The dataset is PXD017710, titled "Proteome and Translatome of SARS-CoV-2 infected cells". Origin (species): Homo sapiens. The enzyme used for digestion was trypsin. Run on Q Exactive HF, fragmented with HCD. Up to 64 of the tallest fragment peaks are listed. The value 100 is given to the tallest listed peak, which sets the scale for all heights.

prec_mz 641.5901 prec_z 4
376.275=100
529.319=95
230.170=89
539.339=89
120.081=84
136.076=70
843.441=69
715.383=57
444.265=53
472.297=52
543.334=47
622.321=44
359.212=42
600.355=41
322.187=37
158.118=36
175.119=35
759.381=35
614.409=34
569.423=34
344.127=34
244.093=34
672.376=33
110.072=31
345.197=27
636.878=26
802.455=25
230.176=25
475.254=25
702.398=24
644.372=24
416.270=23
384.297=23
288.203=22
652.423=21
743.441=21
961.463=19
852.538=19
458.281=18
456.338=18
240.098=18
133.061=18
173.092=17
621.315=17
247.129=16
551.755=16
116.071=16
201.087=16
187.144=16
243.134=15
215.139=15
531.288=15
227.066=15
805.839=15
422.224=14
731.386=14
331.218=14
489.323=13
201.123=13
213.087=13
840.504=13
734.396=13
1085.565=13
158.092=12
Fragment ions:
- 376.275: y1
- 539.339: y2
- 652.423: y3
- 840.504: y5
- 359.212: b1
- 472.297: b2
- 600.355: b3
- 715.383: b4
- 843.441: b5
- 1085.565: b7
- 331.218: a1
- 120.081: imm F
- 136.076: imm Y
- 230.170: whole tag
Leading candidate: [TMT6plex]-ELQDQLEAEQYFSTLYK[TMT6plex] (0.99)
Mods: a TMT 6/10/11-plex tag on the N-terminus and a TMT 6/10/11-plex tag on K17
Chemical formula: C111[13C]8H181N23[15N]2O37
Mass error: +2.1 ppm